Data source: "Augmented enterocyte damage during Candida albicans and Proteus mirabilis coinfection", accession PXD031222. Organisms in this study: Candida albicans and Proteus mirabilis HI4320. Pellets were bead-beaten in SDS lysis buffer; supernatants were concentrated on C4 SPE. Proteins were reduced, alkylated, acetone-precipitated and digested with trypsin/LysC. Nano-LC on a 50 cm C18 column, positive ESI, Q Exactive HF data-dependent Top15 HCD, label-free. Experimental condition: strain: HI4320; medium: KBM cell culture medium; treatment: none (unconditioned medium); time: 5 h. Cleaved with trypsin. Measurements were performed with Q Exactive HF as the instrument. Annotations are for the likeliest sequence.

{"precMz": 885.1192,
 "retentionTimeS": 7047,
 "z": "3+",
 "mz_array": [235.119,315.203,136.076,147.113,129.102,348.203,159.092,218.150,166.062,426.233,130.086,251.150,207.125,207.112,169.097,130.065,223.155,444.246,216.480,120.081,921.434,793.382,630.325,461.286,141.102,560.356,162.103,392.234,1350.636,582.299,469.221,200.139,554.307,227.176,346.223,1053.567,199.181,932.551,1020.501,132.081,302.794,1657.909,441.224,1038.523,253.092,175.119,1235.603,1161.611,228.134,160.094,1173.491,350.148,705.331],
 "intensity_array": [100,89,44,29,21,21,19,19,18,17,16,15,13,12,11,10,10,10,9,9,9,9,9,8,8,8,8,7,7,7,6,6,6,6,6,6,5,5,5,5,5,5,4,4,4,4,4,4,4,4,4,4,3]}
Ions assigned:
147.113	y_1 +K
218.150	y_2 +A
315.203	y_3 +P
444.246	y_4 +E
630.325	y_5 +W
793.382	y_6 +Y
921.434	y_7 +Q
1020.501	y_8 +V
1235.603	y_10 +SQ
1350.636	y_11 +D
1161.611	y_20 2+
469.221	b_4
582.299	b_5 +L
348.203	b_6 2+ +L
1053.567	b_10
129.102	y_1-H2O
130.086	y_1-NH3
200.139	y_2-H2O
426.233	y_4-H2O
207.112	a_2
441.224	a_4
554.307	a_5
141.102	int(PA-CO)
169.097	int(PA)
199.181	int(LL-CO)
207.125	int(PH-CO)
223.155	int(HL-CO)
227.176	int(LL)
228.134	int(QV)
235.119	int(PH)
251.150	int(HL)
253.092	int(HD)
350.148	int(YW)
461.286	int(PHLL)
560.356	int(PHLLV)
136.076	imm Y
159.092	imm W
160.094	imm W iso1
First choice: AYPHLLVTTGLHDSQVQYWEPAK
Conf.: confident, 99%
Matched intensity: 85% | Bond coverage: 15 of 22 | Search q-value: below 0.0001 | From protein: Protease II (Oligopeptidase B) (ptrB, B4EY63) | Position in protein: 602-624 | Species: Proteus mirabilis | Stretches of unproven order: A1-P3, V7-G10, L11-H12, S14-Q15